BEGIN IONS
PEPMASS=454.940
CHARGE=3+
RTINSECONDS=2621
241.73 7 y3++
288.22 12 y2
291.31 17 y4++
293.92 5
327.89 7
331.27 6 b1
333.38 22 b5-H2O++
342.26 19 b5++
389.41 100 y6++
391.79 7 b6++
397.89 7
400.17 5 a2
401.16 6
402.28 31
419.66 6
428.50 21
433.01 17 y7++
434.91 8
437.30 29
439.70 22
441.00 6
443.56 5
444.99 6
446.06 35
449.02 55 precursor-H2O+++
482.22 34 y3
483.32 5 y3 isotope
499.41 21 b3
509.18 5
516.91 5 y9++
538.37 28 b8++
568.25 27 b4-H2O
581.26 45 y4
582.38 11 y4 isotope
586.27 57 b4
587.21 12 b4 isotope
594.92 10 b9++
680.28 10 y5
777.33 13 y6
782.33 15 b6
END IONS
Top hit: [TMT6plex]-TPASPVVH[Carbamidomethyl]IR, very likely, 90%
Chemical formula: C58[13C]4H104N17[15N]O16; Theoretical neutral mass: 1361.7982 Da; Explained intensity: 74%; Bonds covered: 8 of 9; Protein: Heterogeneous nuclear ribonucleoprotein L (Hnrnpl, Q8R081)

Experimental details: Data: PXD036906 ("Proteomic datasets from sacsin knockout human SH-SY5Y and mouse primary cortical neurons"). Taxon: Mus musculus. The digesting enzyme was trypsin. Dissociation method: CID. MS2 resolution: low (0.5 m/z tolerance).